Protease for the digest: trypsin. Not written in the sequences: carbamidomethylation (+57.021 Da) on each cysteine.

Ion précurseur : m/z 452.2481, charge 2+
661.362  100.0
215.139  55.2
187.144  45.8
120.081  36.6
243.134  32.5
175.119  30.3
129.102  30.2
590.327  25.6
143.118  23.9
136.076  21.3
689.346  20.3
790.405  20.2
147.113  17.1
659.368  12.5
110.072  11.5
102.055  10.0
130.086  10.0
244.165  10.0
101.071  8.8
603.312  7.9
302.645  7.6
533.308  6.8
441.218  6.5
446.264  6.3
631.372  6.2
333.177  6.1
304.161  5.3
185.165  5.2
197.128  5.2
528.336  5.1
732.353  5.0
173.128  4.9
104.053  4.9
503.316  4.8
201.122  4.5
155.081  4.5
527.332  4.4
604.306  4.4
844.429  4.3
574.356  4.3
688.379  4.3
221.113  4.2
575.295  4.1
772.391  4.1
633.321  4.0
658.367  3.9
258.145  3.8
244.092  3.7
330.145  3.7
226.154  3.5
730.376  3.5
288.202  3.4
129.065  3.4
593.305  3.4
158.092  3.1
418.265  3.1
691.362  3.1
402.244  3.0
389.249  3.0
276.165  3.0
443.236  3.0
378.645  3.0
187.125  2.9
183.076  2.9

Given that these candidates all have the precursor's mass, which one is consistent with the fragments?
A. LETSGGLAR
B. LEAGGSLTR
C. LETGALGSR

B (LEAGGSLTR). For the b and y ions, the match counts are 4 for A, 8 for B and 4 for C.

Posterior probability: 99%
Labelled peaks: {"y7": 661.362, "a2": 215.139, "b2": 243.134, "y1": 175.119, "y6": 590.327, "y8": 790.405, "Imm-E": 102.055, "y5": 533.308, "y8-H2O": 772.391, "int. GSL": 258.145, "y1-NH3": 158.092, "y3": 389.249, "y2": 276.165}